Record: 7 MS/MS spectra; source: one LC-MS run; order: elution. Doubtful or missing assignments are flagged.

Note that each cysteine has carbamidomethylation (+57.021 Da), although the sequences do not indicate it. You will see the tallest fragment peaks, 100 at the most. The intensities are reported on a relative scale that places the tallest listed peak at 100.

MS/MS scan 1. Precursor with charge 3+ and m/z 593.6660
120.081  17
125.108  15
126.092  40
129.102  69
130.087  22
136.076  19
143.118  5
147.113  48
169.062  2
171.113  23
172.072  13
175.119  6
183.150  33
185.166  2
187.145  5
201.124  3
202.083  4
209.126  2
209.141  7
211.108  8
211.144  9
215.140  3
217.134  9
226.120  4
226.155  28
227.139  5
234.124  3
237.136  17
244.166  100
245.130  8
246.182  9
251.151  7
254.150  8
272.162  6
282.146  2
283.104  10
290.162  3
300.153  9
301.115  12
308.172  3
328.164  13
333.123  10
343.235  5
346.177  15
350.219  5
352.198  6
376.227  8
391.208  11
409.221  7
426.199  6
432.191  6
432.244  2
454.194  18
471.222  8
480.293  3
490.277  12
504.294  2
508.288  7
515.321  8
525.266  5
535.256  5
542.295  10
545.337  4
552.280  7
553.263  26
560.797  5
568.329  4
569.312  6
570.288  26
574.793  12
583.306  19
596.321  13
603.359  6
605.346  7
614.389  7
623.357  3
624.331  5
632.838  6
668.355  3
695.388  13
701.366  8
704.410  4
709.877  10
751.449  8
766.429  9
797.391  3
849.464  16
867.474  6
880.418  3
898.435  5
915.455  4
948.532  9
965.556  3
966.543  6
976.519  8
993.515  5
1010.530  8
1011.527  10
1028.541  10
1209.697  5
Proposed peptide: (+42.01)-KEGNVPFTLHVATVPK
Estimated confidence: 90%
Order not fixed by the main ion series: G3-N4, P6-T8
What each peak is: 120.081: Imm-F, 129.102: y1-H2O, 130.087: y1-NH3, 143.118: a1, 147.113: y1, 171.113: b1, 172.072: GN internal, 187.145: TL-CO internal, 201.124: TV internal, 209.141: HV-CO internal, 215.140: TL internal, 217.134: PF-CO internal, 226.155: y2-H2O, 227.139: y2-NH3, 237.136: HV internal, 244.166: y2, 245.130: PF internal, 251.151: LH internal, 272.162: a2, 282.146: b2-H2O, 283.104: EGN-H2O internal, 300.153: b2, 301.115: EGN internal, 308.172: HVA internal, 328.164: PFT-H2O internal, 343.235: y3, 346.177: PFT internal, 350.219: LHV internal, 352.198: TLH internal, 376.227: y7 2+, 409.221: HVAT internal, 454.194: b4-NH3, 471.222: b4, 515.321: y5, 542.295: a5, 552.280: b5-H2O, 553.263: b5-NH3, 570.288: b5, 574.793: b10-NH3 2+, 583.306: b10 2+, 596.321: PFTLH internal, 605.346: y11 2+, 614.389: y6, 624.331: b11-NH3 2+, 632.838: b11 2+, 668.355: b12 2+, 695.388: PFTLHV internal, 709.877: b13-H2O 2+, 751.449: y7, 797.391: b7-NH3, 898.435: b8-NH3, 915.455: b8, 1010.530: b9-H2O, 1011.527: b9-NH3, 1028.541: b9, 1209.697: y11

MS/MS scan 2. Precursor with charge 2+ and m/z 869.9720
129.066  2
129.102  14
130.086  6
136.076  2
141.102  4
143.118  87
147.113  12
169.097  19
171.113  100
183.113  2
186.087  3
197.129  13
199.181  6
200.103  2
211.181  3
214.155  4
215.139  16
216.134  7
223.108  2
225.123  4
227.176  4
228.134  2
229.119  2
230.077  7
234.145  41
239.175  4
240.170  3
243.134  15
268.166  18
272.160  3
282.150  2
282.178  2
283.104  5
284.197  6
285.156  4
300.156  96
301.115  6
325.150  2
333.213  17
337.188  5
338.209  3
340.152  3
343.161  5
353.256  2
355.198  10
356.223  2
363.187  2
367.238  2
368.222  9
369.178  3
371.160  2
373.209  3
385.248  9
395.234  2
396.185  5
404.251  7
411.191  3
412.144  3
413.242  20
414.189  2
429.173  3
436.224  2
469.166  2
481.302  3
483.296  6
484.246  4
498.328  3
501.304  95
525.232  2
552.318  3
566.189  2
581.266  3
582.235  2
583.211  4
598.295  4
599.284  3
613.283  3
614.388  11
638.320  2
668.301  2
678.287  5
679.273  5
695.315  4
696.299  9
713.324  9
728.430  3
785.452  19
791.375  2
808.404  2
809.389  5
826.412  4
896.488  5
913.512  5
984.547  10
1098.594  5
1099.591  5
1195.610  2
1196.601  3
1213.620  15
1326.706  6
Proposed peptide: GIEILN(+0.98)NAQGNLPAVSK
Estimated confidence: 75%
Alternative assignments: GIEILNN(+0.98)AQGNLPAVSK - 25%
Positional isomers that this scan does not fully resolve.
What each peak is (top candidate): 129.102: y1-H2O, 130.086: y1-NH3, 141.102: PA-CO internal, 143.118: a2, 147.113: y1, 169.097: PA internal, 171.113: b2, 186.087: NA internal, 199.181: IL-CO internal, 200.103: AQ internal, 215.139: IE-CO internal, 216.134: y2-H2O, 225.123: IE-H2O internal, 227.176: IL internal, 228.134: NL internal, 229.119: LN(+0.98) internal, 230.077: N(+0.98)N internal, 234.145: y2, 243.134: IE internal, 268.166: PAV internal, 272.160: a3, 285.156: GNL internal, 300.156: b3, 301.115: N(+0.98)NA internal, 333.213: y3, 343.161: LN(+0.98)N internal, 355.198: PAVS internal, 385.248: a4, 404.251: y4, 413.242: b4, 429.173: N(+0.98)NAQ internal, 483.296: y5-H2O, 501.304: y5, 614.388: y6, 728.430: y7, 785.452: y8, 896.488: y9-NH3, 913.512: y9, 984.547: y10, 1098.594: y11, 1099.591: y11 M+1, 1195.610: y12-H2O, 1196.601: y12-NH3, 1213.620: y12, 1326.706: y13

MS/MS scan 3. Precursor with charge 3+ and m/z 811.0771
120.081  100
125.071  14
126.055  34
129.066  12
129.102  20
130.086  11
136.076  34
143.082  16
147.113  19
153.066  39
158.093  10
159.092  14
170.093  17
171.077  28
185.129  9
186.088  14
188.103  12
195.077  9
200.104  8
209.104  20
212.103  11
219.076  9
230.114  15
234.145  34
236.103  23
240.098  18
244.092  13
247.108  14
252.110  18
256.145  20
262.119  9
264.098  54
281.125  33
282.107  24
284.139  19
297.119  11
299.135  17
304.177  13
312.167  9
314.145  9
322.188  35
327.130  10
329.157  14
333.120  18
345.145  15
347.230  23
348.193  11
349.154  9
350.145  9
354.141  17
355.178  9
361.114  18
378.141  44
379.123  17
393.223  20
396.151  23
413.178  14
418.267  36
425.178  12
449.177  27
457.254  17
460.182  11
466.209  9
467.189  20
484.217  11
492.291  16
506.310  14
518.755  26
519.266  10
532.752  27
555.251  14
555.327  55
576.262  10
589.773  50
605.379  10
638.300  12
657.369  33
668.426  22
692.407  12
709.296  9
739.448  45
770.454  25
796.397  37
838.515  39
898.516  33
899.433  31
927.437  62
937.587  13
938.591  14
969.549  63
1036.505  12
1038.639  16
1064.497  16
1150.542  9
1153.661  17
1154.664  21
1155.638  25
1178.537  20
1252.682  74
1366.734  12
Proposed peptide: DGRPEIQMHNPWAQLTVGAGPR picked at isotope +1
Estimated confidence: 99%
Order not fixed by the main ion series: D1-R3, P4-E5, I6-Q7, T16-V17, G18-R22
What each peak is: 158.093: y1-NH3, 159.092: Imm-W, 186.088: GAG internal, 312.167: y3-NH3, 329.157: b3, 355.178: PWA internal, 457.254: y5, 532.752: b9 2+, 555.251: b5, 589.773: b10 2+, 638.300: b11 2+, 657.369: y7, 770.454: y8, 796.397: b7, 898.516: y9, 927.437: b8, 969.549: y10, 1036.505: a9, 1064.497: b9, 1150.542: a10, 1155.638: y11, 1178.537: b10, 1252.682: y12, 1366.734: y13

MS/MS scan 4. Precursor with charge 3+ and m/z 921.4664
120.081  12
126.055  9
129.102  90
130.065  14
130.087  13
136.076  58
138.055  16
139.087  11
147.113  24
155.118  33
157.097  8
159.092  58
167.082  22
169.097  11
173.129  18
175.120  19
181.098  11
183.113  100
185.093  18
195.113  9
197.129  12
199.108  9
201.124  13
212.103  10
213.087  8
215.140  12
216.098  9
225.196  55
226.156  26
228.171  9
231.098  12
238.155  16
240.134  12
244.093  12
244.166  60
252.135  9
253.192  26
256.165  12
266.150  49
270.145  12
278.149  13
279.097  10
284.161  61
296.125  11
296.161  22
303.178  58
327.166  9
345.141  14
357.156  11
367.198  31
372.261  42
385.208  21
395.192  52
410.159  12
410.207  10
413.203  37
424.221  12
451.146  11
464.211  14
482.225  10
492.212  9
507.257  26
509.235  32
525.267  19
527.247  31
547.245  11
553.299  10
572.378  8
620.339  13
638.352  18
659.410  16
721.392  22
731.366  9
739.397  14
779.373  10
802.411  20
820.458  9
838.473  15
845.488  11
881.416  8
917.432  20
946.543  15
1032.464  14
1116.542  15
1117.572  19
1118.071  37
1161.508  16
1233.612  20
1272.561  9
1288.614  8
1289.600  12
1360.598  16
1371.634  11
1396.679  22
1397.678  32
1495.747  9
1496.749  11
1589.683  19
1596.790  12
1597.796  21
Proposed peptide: APAEQSPEAGEKPPAAPGHAPHSSKSPK picked at isotope +2
Estimated confidence: 25%
Alternative assignments: another sequence or form - 75%
What each peak is: 129.102: y1-H2O, 130.087: y1-NH3, 147.113: y1, 157.097: y3-H2O 2+, 169.097: b2, 226.156: y2-H2O, 240.134: b3, 244.166: y2

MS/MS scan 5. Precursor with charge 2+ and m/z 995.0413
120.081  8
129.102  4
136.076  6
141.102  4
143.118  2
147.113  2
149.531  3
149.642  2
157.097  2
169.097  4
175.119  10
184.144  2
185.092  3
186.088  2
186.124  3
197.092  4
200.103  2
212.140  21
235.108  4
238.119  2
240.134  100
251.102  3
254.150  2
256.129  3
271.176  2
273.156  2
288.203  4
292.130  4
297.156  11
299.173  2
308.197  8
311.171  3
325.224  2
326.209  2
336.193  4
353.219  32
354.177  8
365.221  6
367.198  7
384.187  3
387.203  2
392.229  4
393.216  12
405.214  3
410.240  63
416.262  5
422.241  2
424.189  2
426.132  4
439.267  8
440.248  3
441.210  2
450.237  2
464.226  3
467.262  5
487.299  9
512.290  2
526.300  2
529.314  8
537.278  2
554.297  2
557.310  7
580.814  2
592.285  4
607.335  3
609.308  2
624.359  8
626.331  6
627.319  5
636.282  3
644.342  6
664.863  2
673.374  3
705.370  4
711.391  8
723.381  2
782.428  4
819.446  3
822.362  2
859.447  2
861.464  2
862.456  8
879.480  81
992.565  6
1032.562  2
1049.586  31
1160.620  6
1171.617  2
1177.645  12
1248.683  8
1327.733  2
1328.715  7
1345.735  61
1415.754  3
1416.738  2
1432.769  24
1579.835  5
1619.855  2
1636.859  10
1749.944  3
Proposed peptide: (+26.02)-VNLGFSPAQGLPASHAQLR
Estimated confidence: 90%
Order not fixed by the main ion series: V1-N2
What each peak is: 120.081: Imm-F, 141.102: PA-CO internal, 157.097: SP-CO internal, 169.097: PA internal, 175.119: y1, 185.092: SP internal, 186.088: QG internal, 200.103: AQ internal, 212.140: a2, 235.108: FS internal, 238.119: SPA-H2O internal, 240.134: b2, 256.129: SPA internal, 271.176: y2-NH3, 288.203: y2, 292.130: GFS internal, 297.156: PAQ internal, 299.173: QGL internal, 325.224: a3, 336.193: b3-NH3, 353.219: b3, 354.177: PAQG internal, 384.187: SPAQ internal, 392.229: b4-H2O, 393.216: b4-NH3, 405.214: LGFS internal, 410.240: b4, 416.262: y3, 464.226: PASHA internal, 467.262: PAQGL internal, 487.299: y4, 529.314: a5, 557.310: b5, 580.814: y11-NH3 2+, 592.285: PASHAQ internal, 607.335: y5-NH3, 624.359: y5, 626.331: b6-H2O, 627.319: b6-NH3, 644.342: b6, 664.863: y13-NH3 2+, 673.374: y13 2+, 711.391: y6, 723.381: b7-H2O, 782.428: y7, 861.464: y8-H2O, 862.456: y8-NH3, 879.480: y8, 992.565: y9, 1032.562: y10-NH3, 1049.586: y10, 1160.620: y11-NH3, 1177.645: y11, 1248.683: y12, 1327.733: y13-H2O, 1328.715: y13-NH3, 1345.735: y13, 1432.769: y14, 1579.835: y15, 1636.859: y16, 1749.944: y17

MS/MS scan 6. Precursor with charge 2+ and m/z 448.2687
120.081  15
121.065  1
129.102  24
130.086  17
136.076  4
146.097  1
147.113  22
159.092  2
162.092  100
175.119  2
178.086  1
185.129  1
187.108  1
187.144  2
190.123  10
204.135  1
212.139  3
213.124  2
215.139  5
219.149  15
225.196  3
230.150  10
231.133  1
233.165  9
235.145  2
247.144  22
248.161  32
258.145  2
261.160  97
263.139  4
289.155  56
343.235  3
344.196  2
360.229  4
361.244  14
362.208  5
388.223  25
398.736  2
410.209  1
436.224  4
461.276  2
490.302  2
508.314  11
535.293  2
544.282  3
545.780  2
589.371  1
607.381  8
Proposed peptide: (+26.02)-VYVFLTK
Estimated confidence: 85%
Alternative assignments: another sequence or form - 15%
Order not fixed by the main ion series: V1-Y2
What each peak is: 120.081: Imm-F, 129.102: y1-H2O, 130.086: y1-NH3, 136.076: Imm-Y, 147.113: y1, 187.144: LT-CO internal, 215.139: LT internal, 219.149: VF-CO internal, 230.150: y2-H2O, 231.133: y2-NH3, 235.145: YV-CO internal, 247.144: VF internal, 248.161: y2, 261.160: a2, 263.139: YV internal, 289.155: b2, 343.235: y3-H2O, 344.196: FLT-H2O internal, 360.229: a3, 361.244: y3, 362.208: FLT internal, 388.223: b3, 410.209: YVF internal, 461.276: VFLT internal, 490.302: y4-H2O, 508.314: y4, 535.293: b4, 589.371: y5-H2O, 607.381: y5

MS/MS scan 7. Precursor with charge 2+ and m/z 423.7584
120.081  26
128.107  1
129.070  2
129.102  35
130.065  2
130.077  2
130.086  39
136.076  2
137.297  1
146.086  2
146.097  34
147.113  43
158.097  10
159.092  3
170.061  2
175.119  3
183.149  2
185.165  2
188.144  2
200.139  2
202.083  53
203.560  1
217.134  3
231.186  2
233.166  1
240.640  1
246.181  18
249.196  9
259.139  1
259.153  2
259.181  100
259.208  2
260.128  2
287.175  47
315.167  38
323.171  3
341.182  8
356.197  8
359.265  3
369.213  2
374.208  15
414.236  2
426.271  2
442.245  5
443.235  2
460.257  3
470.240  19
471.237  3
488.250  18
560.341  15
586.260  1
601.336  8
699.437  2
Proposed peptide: (+26.02)-FLSNLVK
Estimated confidence: 85%
Alternative assignments: another sequence or form - 15%
Order not fixed by the main ion series: F1-L2
What each peak is: 120.081: Imm-F, 129.102: y1-H2O, 130.086: y1-NH3, 146.097: a1, 147.113: y1, 202.083: SN internal, 246.181: y2, 259.181: a2, 287.175: b2, 315.167: LSN internal, 356.197: b3-H2O, 359.265: y3, 374.208: b3, 414.236: SNLV internal, 460.257: a4, 470.240: b4-H2O, 488.250: b4, 560.341: y5, 601.336: b5

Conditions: Protease for the digest: trypsin. Peptides were fragmented with HCD and the spectra were recorded on Q Exactive.